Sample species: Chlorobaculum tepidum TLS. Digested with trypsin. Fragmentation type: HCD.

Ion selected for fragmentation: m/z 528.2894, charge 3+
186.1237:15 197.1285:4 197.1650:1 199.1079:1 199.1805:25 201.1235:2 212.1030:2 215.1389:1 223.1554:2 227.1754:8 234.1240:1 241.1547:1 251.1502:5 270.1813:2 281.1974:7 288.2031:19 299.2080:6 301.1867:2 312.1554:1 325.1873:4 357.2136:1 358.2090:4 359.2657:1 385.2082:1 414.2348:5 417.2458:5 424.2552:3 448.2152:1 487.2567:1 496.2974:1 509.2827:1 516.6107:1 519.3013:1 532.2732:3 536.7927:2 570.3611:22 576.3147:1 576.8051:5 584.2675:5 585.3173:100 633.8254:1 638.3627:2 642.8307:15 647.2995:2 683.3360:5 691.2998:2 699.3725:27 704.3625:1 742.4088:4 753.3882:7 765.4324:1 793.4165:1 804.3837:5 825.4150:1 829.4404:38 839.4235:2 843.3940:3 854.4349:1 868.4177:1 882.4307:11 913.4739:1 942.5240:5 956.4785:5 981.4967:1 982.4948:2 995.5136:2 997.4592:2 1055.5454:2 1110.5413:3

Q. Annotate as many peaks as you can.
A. 585.3173 -> y10++ | 699.3725 -> y12++ | 288.2031 -> y2 | 642.8307 -> y11++ | 186.1237 -> b2 | 281.1974 -> b3-H2O | 299.2080 -> b3 | 414.2348 -> b4 | 417.2458 -> y3 | 956.4785 -> y8-NH3 | 576.8051 -> y10-NH3++ | 197.1285 -> PV internal | 532.2732 -> y4 | 843.3940 -> y7-NH3 | 270.1813 -> VIG internal | 638.3627 -> PVIGRD internal | 536.7927 -> y9++ | 647.2995 -> y5 | 1055.5454 -> y9-NH3 | 633.8254 -> y11-H2O++ | 487.2567 -> y8++ | 576.3147 -> y10-H2O++ | 312.1554 -> DPV internal | 199.1079 -> b4-NH3++ | 357.2136 -> KLD internal | 509.2827 -> y13+++

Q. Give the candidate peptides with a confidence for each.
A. GKLDPVIGRDDEIR, near certain
Likely also present: LLSGDPNLVK (2+), giving 227.1754 -> b2 | 359.2657 -> y3 | 570.3611 -> y5 | 742.4088 -> y7 | 829.4404 -> y8 | 942.5240 -> y9